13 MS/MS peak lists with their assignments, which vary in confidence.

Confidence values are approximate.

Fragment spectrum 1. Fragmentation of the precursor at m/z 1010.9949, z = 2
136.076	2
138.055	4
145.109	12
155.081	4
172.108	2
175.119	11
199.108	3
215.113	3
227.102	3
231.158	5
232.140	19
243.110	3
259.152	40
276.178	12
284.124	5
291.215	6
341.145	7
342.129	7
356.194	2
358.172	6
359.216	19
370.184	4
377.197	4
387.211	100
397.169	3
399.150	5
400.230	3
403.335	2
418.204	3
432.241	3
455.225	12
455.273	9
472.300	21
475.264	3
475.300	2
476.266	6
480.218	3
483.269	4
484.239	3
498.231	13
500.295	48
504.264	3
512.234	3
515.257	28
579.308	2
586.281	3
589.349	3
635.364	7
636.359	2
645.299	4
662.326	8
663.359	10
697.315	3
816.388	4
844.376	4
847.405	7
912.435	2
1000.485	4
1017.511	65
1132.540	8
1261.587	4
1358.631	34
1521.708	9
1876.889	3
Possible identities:
- (+144.10)-NQIYPEDGLGQFPGEGR (0.99)
Modifications: an iTRAQ 4-plex tag on the N-terminus; Chemical formula: C86[13C]3H133N24[15N]O29; Mass error: -1.0 ppm; Explained intensity: 82%; Backbone bonds with an ion: 13 of 16; Source protein: UBX domain-containing protein 11 (Ubxn11, Q9D572); Stretches of unproven order: G8-L9, G10-Q11, G14-E15
Annotated peaks: 136.076 -> Y immonium, 145.109 -> tag ion, 155.081 -> int. PG, 175.119 -> y1, 199.108 -> int. PE-CO, 215.113 -> y2-NH3, 227.102 -> int. PE, 231.158 -> a1, 232.140 -> y2, 259.152 -> b1, 284.124 -> int. PGE, 341.145 -> int. PGEG, 342.129 -> int. PED, 356.194 -> int. GLGQ, 359.216 -> a2, 370.184 -> b2-NH3, 387.211 -> b2, 399.150 -> int. PEDG, 418.204 -> y4, 472.300 -> a3, 483.269 -> b3-NH3, 498.231 -> y5-NH3, 500.295 -> b3, 512.234 -> int. PEDGL, 515.257 -> y5, 635.364 -> a4, 645.299 -> y6-NH3, 662.326 -> y6, 663.359 -> b4, 847.405 -> y8, 1000.485 -> y10-NH3, 1017.511 -> y10, 1132.540 -> y11, 1261.587 -> y12, 1358.631 -> y13, 1521.708 -> y14

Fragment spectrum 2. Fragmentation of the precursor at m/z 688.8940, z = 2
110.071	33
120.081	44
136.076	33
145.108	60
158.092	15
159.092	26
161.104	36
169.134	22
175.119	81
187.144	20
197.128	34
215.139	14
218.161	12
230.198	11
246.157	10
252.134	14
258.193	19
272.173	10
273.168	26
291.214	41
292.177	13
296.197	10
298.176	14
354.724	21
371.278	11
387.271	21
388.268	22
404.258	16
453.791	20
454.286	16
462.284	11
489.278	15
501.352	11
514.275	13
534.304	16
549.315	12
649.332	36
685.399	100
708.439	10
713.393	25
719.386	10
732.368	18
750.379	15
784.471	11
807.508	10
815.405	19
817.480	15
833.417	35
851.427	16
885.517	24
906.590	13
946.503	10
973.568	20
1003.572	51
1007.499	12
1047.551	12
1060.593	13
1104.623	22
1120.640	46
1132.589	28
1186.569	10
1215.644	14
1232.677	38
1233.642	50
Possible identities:
- (+144.10)-QTPTFWILAR (0.99)
Modifications: an iTRAQ 4-plex tag on the N-terminus; Chemical formula: C63[13C]3H101N16[15N]O15; Mass error: +0.0 ppm; Explained intensity: 23%; Backbone bonds with an ion: 5 of 9; Source protein: NEDD8-activating enzyme E1 regulatory subunit (Nae1, Q8VBW6); Stretches of unproven order: P3-F5, W6-L8
Annotated peaks: 120.081 -> F immonium, 145.108 -> tag ion, 158.092 -> y1-NH3, 159.092 -> W immonium, 175.119 -> y1, 246.157 -> y2, 273.168 -> b1, 719.386 -> b5, 1003.572 -> y8, 1104.623 -> y9

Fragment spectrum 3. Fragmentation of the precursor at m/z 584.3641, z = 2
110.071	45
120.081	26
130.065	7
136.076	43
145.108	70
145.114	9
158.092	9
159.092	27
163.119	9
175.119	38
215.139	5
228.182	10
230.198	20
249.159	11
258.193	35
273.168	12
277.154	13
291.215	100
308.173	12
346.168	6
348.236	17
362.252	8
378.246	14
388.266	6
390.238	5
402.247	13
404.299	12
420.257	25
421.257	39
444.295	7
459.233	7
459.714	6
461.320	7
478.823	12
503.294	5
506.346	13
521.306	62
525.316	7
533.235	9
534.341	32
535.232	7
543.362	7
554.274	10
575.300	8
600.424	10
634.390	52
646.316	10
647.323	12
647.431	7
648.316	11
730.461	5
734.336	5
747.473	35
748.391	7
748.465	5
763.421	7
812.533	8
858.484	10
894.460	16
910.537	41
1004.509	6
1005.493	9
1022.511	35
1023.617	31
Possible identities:
- (+144.10)-LYLLTEK(+144.10) (0.99)
Modifications: an iTRAQ 4-plex tag on the N-terminus and an iTRAQ 4-plex tag on K7; Chemical formula: C50[13C]6H94N10[15N]2O14; Mass error: -1.5 ppm; Explained intensity: 54%; Backbone bonds with an ion: 6 of 6; Source protein: Thiopurine S-methyltransferase (Tpmt, O55060); Stretches of unproven order: none
Annotated peaks: 136.076 -> Y immonium, 145.108 -> tag ion, 215.139 -> int. LT, 230.198 -> a1, 249.159 -> int. YL-CO, 258.193 -> b1, 277.154 -> int. YL, 291.215 -> y1, 390.238 -> int. YLL, 402.247 -> y2-H2O, 420.257 -> y2, 421.257 -> b2, 503.294 -> y3-H2O, 506.346 -> a3, 521.306 -> y3, 534.341 -> b3, 634.390 -> y4, 647.431 -> b4, 730.461 -> b5-H2O, 747.473 -> y5, 910.537 -> y6

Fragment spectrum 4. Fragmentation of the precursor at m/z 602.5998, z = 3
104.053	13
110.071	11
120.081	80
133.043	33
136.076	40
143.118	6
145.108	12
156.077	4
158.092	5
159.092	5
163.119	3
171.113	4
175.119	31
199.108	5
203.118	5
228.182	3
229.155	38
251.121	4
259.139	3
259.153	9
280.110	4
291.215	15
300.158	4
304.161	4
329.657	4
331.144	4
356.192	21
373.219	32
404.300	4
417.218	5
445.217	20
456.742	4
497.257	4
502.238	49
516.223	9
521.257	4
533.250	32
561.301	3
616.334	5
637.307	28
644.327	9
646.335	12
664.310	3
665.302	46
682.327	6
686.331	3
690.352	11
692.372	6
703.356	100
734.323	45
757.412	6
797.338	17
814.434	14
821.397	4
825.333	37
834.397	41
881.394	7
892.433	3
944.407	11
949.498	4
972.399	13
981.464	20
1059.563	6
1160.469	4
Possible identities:
- (+144.10)-NGEGYC(+57.02)FMGLC(+57.02)PTR (0.99)
Modifications: an iTRAQ 4-plex tag on the N-terminus, carbamidomethylation on C6 and carbamidomethylation on C11; Chemical formula: C73[13C]3H116N21[15N]O23S3; Mass error: -2.3 ppm; Explained intensity: 75%; Backbone bonds with an ion: 11 of 13; Source protein: Disintegrin and metalloproteinase domain-containing protein 7 (Adam7, O35227); Stretches of unproven order: G2-E3, P12-T13
Annotated peaks: 104.053 -> M immonium, 120.081 -> F immonium, 133.043 -> C(cam) immonium, 136.076 -> Y immonium, 143.118 -> int. GL-CO, 145.108 -> tag ion, 158.092 -> y1-NH3, 171.113 -> int. GL, 175.119 -> y1, 199.108 -> int. PT, 259.139 -> y2-NH3, 259.153 -> b1, 331.144 -> int. GLC(+57.02), 356.192 -> y3-NH3, 373.219 -> y3, 417.218 -> a3, 445.217 -> b3, 502.238 -> b4, 516.223 -> y4-NH3, 533.250 -> y4, 637.307 -> a5, 646.335 -> y5, 665.302 -> b5, 686.331 -> y6-NH3, 703.356 -> y6, 797.338 -> a6, 825.333 -> b6, 834.397 -> y7, 944.407 -> a7, 972.399 -> b7, 981.464 -> y8, 1160.469 -> b9

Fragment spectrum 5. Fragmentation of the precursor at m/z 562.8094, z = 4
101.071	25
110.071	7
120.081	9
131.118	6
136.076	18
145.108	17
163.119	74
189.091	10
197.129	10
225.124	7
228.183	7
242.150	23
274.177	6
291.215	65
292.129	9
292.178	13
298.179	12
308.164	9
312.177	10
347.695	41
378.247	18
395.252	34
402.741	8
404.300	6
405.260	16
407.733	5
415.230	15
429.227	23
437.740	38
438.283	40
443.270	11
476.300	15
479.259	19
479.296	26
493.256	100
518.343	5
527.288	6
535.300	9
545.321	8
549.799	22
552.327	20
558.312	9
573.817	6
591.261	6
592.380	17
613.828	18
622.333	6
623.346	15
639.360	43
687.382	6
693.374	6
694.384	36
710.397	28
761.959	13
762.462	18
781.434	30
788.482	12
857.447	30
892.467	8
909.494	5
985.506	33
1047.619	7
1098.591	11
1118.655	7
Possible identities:
- (+144.10)-IHPMAYQLQLQAASNFK(+144.10) (0.99)
Modifications: an iTRAQ 4-plex tag on the N-terminus and an iTRAQ 4-plex tag on K17; Chemical formula: C97[13C]6H162N26[15N]2O26S; Mass error: +0.3 ppm; Explained intensity: 64%; Backbone bonds with an ion: 14 of 16; Source protein: Casein kinase II subunit beta (Csnk2b, P67871); Stretches of unproven order: I1-H2, P3-M4
Annotated peaks: 101.071 -> Q immonium, 110.071 -> H immonium, 120.081 -> F immonium, 136.076 -> Y immonium, 145.108 -> tag ion, 242.150 -> int. QL, 291.215 -> y1, 292.129 -> int. YQ, 312.177 -> b4²⁺, 347.695 -> b5²⁺, 395.252 -> b2, 429.227 -> b6²⁺, 438.283 -> y2, 493.256 -> b7²⁺, 535.300 -> y3-NH3, 549.799 -> b8²⁺, 552.327 -> y3, 558.312 -> parent-H2O⁴⁺, 591.261 -> int. PMAYQ, 613.828 -> b9²⁺, 622.333 -> y4-NH3, 623.346 -> b4, 639.360 -> y4, 687.382 -> y11-H2O²⁺, 693.374 -> y5-NH3, 694.384 -> b5, 710.397 -> y5, 781.434 -> y6, 857.447 -> b6, 892.467 -> y7-NH3, 909.494 -> y7, 985.506 -> b7, 1098.591 -> b8

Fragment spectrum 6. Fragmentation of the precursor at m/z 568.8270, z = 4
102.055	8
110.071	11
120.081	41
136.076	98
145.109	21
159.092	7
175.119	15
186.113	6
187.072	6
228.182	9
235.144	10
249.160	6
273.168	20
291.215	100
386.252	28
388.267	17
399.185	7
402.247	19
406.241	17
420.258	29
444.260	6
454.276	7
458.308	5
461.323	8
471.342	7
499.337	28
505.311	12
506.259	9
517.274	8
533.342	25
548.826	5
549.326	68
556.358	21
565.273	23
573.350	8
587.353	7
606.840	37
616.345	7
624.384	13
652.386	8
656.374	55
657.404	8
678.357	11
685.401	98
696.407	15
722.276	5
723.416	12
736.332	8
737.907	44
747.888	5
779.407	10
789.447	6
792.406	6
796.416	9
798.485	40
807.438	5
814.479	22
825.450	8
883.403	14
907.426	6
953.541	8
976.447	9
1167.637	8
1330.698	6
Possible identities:
- (+144.10)-QLLGELYVDK(+144.10)EYLEK(+144.10) (0.99)
Modifications: an iTRAQ 4-plex tag on the N-terminus, an iTRAQ 4-plex tag on K10 and an iTRAQ 4-plex tag on K15; Chemical formula: C97[13C]9H170N21[15N]3O30; Mass error: +2.7 ppm; Explained intensity: 67%; Backbone bonds with an ion: 14 of 14; Source protein: Outer dynein arm-docking complex subunit 4 (Odad4, Q9D4B2); Stretches of unproven order: none
Annotated peaks: 102.055 -> E immonium, 136.076 -> Y immonium, 145.109 -> tag ion, 187.072 -> int. GE, 273.168 -> b1, 291.215 -> y1, 386.252 -> b2, 402.247 -> y2-H2O, 420.258 -> y2, 471.342 -> a3, 499.337 -> b3, 517.274 -> int. DK(+144.10)E, 533.342 -> y3, 549.326 -> y6²⁺, 556.358 -> b4, 606.840 -> y7²⁺, 616.345 -> int. VDK(+144.10)E, 656.374 -> y8²⁺, 657.404 -> a5, 685.401 -> b5, 696.407 -> y4, 737.907 -> y9²⁺, 798.485 -> b6, 807.438 -> y5-H2O, 825.450 -> y5

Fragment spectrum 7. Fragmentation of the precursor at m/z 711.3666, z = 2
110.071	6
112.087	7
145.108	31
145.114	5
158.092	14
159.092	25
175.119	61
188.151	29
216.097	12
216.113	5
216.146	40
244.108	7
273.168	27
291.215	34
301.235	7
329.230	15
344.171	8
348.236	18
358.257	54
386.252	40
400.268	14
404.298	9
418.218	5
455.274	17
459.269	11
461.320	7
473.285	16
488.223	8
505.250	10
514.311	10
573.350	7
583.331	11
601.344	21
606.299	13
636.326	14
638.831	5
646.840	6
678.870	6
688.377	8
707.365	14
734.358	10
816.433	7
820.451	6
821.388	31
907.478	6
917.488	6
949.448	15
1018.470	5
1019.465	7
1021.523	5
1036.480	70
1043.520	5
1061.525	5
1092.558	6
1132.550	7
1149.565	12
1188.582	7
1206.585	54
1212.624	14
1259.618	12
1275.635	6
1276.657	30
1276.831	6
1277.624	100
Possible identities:
- (+144.10)-AGLSQSQTSGWR (0.99)
Modifications: an iTRAQ 4-plex tag on the N-terminus; Chemical formula: C57[13C]3H96N19[15N]O20; Mass error: +0.4 ppm; Explained intensity: 65%; Backbone bonds with an ion: 11 of 11; Source protein: Leucine-rich repeat neuronal protein 4 (Lrrn4, P59383); Stretches of unproven order: none
Annotated peaks: 112.087 -> R-NH3 immonium, 145.108 -> tag ion, 158.092 -> y1-NH3, 159.092 -> W immonium, 175.119 -> y1, 188.151 -> a1, 216.097 -> int. SQ, 216.113 -> int. GW-CO, 216.146 -> b1, 244.108 -> int. GW, 273.168 -> b2, 344.171 -> y2-NH3, 358.257 -> a3, 386.252 -> b3, 418.218 -> y3, 455.274 -> b4-H2O, 473.285 -> b4, 488.223 -> y4-NH3, 505.250 -> y4, 573.350 -> a5, 583.331 -> b5-H2O, 601.344 -> b5, 606.299 -> y5, 688.377 -> b6, 734.358 -> y6, 816.433 -> b7, 821.388 -> y7, 917.488 -> b8, 949.448 -> y8, 1018.470 -> y9-H2O, 1019.465 -> y9-H2O isotope, 1036.480 -> y9, 1043.520 -> b10-H2O, 1061.525 -> b10, 1149.565 -> y10, 1188.582 -> y11-H2O, 1206.585 -> y11

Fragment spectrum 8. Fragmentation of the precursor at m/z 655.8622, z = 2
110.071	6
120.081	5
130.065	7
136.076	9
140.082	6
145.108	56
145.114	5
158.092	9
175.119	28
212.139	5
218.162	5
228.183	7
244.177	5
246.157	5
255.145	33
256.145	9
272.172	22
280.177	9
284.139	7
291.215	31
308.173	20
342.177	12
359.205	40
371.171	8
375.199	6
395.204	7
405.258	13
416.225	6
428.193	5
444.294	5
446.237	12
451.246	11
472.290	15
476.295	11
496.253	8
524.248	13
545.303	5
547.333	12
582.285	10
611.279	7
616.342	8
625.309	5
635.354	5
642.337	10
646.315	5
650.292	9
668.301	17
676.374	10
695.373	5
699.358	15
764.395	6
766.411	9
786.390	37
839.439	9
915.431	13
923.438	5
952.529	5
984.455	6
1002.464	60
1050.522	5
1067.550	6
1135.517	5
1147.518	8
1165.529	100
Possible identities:
- (+144.10)-VDLYEAANK(+144.10) (0.99)
Modifications: an iTRAQ 4-plex tag on the N-terminus and an iTRAQ 4-plex tag on K9; Chemical formula: C53[13C]6H95N13[15N]2O18; Mass error: -1.8 ppm; Explained intensity: 28%; Backbone bonds with an ion: 8 of 8; Source protein: Prostaglandin E synthase 2 (Ptges2, Q8BWM0); Stretches of unproven order: none
Annotated peaks: 136.076 -> Y immonium, 145.108 -> tag ion, 244.177 -> b1, 291.215 -> y1, 359.205 -> b2, 405.258 -> y2, 444.294 -> a3, 472.290 -> b3, 476.295 -> y3, 547.333 -> y4, 635.354 -> b4, 676.374 -> y5, 764.395 -> b5, 839.439 -> y6, 952.529 -> y7, 1050.522 -> y8-NH3, 1067.550 -> y8

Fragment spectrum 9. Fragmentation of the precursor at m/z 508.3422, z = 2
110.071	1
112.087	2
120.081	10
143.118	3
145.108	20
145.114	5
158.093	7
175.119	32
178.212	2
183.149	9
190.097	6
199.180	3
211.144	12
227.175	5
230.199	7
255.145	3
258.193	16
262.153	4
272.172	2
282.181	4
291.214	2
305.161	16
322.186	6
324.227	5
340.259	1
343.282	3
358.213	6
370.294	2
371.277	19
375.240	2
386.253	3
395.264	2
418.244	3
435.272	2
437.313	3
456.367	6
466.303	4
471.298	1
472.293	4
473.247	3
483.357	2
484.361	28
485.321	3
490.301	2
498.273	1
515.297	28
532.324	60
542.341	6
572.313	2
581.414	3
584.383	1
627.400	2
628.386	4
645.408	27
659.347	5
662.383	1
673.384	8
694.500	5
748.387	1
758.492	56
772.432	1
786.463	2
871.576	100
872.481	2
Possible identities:
- (+144.10)-LLLPLFR (0.50)
- (+144.10)-ILLPLFR (0.50)
Annotated peaks, taking the likeliest candidate: 112.087 -> R-NH3 immonium, 120.081 -> F immonium, 145.108 -> tag ion, 158.093 -> y1-NH3, 175.119 -> y1, 183.149 -> int. LP-CO, 199.180 -> int. LL-CO, 211.144 -> int. LP, 227.175 -> int. LL, 230.199 -> a1, 258.193 -> b1, 305.161 -> y2-NH3, 322.186 -> y2, 324.227 -> int. LLP, 343.282 -> a2, 358.213 -> int. PLF, 371.277 -> b2, 418.244 -> y3-NH3, 435.272 -> y3, 437.313 -> int. LLPL, 456.367 -> a3, 471.298 -> int. LPLF, 484.361 -> b3, 515.297 -> y4-NH3, 532.324 -> y4, 581.414 -> b4, 628.386 -> y5-NH3, 645.408 -> y5, 694.500 -> b5, 758.492 -> y6

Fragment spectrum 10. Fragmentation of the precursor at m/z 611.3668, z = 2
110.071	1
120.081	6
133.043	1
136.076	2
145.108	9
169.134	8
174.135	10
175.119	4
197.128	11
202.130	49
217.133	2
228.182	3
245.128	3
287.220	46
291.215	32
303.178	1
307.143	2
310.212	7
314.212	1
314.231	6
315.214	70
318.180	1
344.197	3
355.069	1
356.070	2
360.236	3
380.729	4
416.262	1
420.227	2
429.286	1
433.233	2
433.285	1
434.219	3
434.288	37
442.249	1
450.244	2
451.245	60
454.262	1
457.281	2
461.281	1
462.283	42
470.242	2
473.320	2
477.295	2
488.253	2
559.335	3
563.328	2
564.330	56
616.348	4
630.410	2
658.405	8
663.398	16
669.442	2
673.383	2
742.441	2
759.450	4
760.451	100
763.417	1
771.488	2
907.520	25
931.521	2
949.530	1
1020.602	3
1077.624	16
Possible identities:
- (+144.10)-GIFPVLC(+57.02)K(+144.10) (0.99)
Modifications: an iTRAQ 4-plex tag on the N-terminus, carbamidomethylation on C7 and an iTRAQ 4-plex tag on K8; Chemical formula: C52[13C]6H96N12[15N]2O12S; Mass error: -0.4 ppm; Explained intensity: 89%; Backbone bonds with an ion: 7 of 7; Source protein: Pyruvate kinase PKM (Pkm, P52480); Stretches of unproven order: none
Annotated peaks: 120.081 -> F immonium, 133.043 -> C(cam) immonium, 145.108 -> tag ion, 169.134 -> int. PV-CO, 174.135 -> a1, 197.128 -> int. PV, 202.130 -> b1, 217.133 -> int. FP-CO, 245.128 -> int. FP, 287.220 -> a2, 291.215 -> y1, 310.212 -> int. PVL, 315.214 -> b2, 344.197 -> int. FPV, 380.729 -> y5²⁺, 433.233 -> y2-H2O, 434.219 -> y2-NH3, 434.288 -> a3, 451.245 -> y2, 454.262 -> y6²⁺, 457.281 -> int. IFPV, 462.283 -> b3, 470.242 -> int. PVLC(+57.02), 559.335 -> b4, 564.330 -> y3, 630.410 -> a5, 658.405 -> b5, 663.398 -> y4, 760.451 -> y5, 771.488 -> b6, 907.520 -> y6, 931.521 -> b7, 1020.602 -> y7

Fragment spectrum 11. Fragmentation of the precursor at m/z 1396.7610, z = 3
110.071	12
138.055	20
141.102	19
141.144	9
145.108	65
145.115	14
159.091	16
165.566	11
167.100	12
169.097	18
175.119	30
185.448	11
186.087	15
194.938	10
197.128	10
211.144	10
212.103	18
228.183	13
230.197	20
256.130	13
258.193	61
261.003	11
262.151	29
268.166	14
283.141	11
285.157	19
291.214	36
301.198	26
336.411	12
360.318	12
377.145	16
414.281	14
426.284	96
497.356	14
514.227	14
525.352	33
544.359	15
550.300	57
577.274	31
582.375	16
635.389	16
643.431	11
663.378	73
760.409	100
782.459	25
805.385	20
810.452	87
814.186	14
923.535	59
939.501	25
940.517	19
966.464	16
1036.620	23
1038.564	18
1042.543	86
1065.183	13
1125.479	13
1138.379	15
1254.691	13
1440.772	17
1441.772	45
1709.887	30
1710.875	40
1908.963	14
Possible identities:
- (+144.10)-LPAVGGNEGVGQVIAVGSSVSALK(+144.10)PGDWVIPANAGLGTWR (0.90)
Modifications: an iTRAQ 4-plex tag on the N-terminus and an iTRAQ 4-plex tag on K24; Chemical formula: C183[13C]6H303N51[15N]2O54; Mass error: -2.9 ppm; Explained intensity: 42%; Backbone bonds with an ion: 12 of 39; Source protein: Enoyl-[acyl-carrier-protein] reductase, mitochondrial (Mecr, Q9DCS3); Stretches of unproven order: P2-A3, G6-G9, G11-K24, P25-D27, V29-I30, P31-N33, A34-W39
Annotated peaks: 145.108 -> tag ion, 159.091 -> W immonium, 175.119 -> y1, 230.197 -> a1, 258.193 -> b1, 268.166 -> int. PAV, 283.141 -> int. PAN, 285.157 -> int. VGQ, 426.284 -> b3, 497.356 -> a4, 525.352 -> b4, 544.359 -> int. SALK(+144.10), 582.375 -> b5, 760.409 -> y7, 939.501 -> b9, 1038.564 -> b10, 1042.543 -> y10, 1254.691 -> y12, 1440.772 -> y13, 1709.887 -> y16

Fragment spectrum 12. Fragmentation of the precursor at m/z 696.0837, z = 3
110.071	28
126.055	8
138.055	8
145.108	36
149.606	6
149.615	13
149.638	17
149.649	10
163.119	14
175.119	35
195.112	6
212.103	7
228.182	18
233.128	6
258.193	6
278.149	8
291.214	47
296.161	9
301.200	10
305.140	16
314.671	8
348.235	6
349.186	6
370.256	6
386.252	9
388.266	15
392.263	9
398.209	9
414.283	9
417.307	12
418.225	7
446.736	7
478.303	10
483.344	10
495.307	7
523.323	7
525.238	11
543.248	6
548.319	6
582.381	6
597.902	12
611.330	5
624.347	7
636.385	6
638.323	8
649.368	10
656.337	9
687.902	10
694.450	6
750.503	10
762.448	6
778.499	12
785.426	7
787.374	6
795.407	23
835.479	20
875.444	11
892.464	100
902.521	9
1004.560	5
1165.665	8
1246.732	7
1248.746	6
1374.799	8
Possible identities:
- (+144.10)-K(+144.10)PPTPLK(+144.10)PPSAHVER (0.90)
Modifications: an iTRAQ 4-plex tag on the N-terminus, an iTRAQ 4-plex tag on K1 and an iTRAQ 4-plex tag on K7; Chemical formula: C87[13C]9H160N25[15N]3O23; Mass error: -6.3 ppm; Explained intensity: 46%; Backbone bonds with an ion: 6 of 14; Source protein: Fibrous sheath-interacting protein 2 (Fsip2, A2ARZ3); Stretches of unproven order: P2-T4, P5-K7, P9-S10, A11-E14
Annotated peaks: 110.071 -> H immonium, 145.108 -> tag ion, 175.119 -> y1, 278.149 -> int. PPT-H2O, 296.161 -> int. PPT, 398.209 -> y7²⁺, 417.307 -> b1, 446.736 -> y8²⁺, 483.344 -> int. PLK(+144.10), 597.902 -> b7²⁺, 611.330 -> y5, 687.902 -> y11²⁺, 694.450 -> b4-H2O, 778.499 -> int. PPTPLK(+144.10), 795.407 -> y7, 835.479 -> y14²⁺, 875.444 -> y8-NH3, 892.464 -> y8, 1374.799 -> y11

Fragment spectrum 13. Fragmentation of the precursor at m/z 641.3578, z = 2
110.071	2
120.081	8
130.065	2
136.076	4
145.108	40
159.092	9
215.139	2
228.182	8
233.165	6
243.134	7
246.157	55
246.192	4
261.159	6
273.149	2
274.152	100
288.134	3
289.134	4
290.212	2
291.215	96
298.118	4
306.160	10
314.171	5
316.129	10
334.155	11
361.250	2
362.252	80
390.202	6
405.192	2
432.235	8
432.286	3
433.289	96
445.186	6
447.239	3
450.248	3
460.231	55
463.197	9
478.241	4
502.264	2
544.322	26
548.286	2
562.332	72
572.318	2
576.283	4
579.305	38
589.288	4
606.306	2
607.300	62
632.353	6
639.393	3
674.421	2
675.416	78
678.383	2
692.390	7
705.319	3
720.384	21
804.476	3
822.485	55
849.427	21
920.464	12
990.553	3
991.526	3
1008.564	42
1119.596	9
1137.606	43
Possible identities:
- (+144.10)-EWFLEAAK(+144.10) (0.99)
Modifications: an iTRAQ 4-plex tag on the N-terminus and an iTRAQ 4-plex tag on K8; Chemical formula: C56[13C]6H92N12[15N]2O15; Mass error: +0.1 ppm; Explained intensity: 88%; Backbone bonds with an ion: 7 of 7; Stretches of unproven order: none
Annotated peaks: 120.081 -> F immonium, 145.108 -> tag ion, 159.092 -> W immonium, 215.139 -> int. LE-CO, 233.165 -> int. FL-CO, 243.134 -> int. LE, 246.157 -> a1, 261.159 -> int. FL, 274.152 -> b1, 291.215 -> y1, 306.160 -> int. WF-CO, 314.171 -> int. LEA, 334.155 -> int. WF, 362.252 -> y2, 390.202 -> int. FLE, 432.235 -> a2, 433.289 -> y3, 447.239 -> int. WFL, 460.231 -> b2, 544.322 -> y4-H2O, 562.332 -> y4, 576.283 -> int. WFLE, 579.305 -> a3, 589.288 -> b3-H2O, 607.300 -> b3, 632.353 -> parent-H2O²⁺, 675.416 -> y5, 692.390 -> a4, 720.384 -> b4, 804.476 -> y6-H2O, 822.485 -> y6, 849.427 -> b5, 920.464 -> b6, 990.553 -> y7-H2O, 1008.564 -> y7

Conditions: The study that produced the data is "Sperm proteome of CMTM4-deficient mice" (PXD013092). The sample was sourced from Mus musculus. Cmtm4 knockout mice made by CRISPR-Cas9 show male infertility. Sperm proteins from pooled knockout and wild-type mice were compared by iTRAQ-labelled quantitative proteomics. Sample conditions: material: sperm; itraq mix: Cmtm4 knockout and wild type. The protein sample was treated with trypsin for digestion. Spectra were acquired on Q Exactive.